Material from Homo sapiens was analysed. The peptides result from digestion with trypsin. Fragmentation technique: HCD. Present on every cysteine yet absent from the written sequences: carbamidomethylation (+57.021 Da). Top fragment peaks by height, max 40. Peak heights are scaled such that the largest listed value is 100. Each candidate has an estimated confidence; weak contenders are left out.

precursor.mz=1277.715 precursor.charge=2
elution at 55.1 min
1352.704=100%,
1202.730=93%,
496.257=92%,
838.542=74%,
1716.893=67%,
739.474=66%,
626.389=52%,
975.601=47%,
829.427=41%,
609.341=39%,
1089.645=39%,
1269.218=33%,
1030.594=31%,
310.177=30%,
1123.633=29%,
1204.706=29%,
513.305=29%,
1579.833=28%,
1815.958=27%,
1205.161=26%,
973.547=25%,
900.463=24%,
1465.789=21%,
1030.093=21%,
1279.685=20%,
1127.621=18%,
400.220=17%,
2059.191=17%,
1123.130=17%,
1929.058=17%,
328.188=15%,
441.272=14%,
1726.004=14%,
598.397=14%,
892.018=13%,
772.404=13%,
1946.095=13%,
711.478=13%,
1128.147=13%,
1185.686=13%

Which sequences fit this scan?
GKDVLLLVHNLPQNLAGYIWYK, probability 99%

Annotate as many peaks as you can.
y2 = 310.177, internal-DVL = 328.188, b4 = 400.220, internal-DVLL = 441.272, y3 = 496.257, b5 = 513.305, a6 = 598.397, y4 = 609.341, b6 = 626.389, a7 = 711.478, b7 = 739.474, y5 = 772.404, y6 = 829.427, b8 = 838.542, b17^2 = 892.018, y7 = 900.463, b18^2 = 973.547, b9 = 975.601, b19^2 = 1030.093, b19^2+i = 1030.594, b10 = 1089.645, b20^2 = 1123.130, b20^2+i = 1123.633, b11 = 1202.730, y11 = 1352.704, y12 = 1465.789, y13 = 1579.833, y14 = 1716.893, b16 = 1726.004, y15 = 1815.958, y16 = 1929.058, b18 = 1946.095, b19 = 2059.191

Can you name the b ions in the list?
b4, b5, b6, b7, b8, b9, b10, b11, b16, b17, b18, b19 and b20.

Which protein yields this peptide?
Pregnancy-specific beta-1-glycoprotein 3 (PSG3, Q16557), residues 48 to 69; number of other genes with the same peptide: 2.

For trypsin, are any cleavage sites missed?
The enzyme failed to cut after K2, giving a count of 1.

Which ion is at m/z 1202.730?
m/z 1202.730 is labelled b11, which refers to the first 11 residues (GKDVLLLVHNL), charge 1+.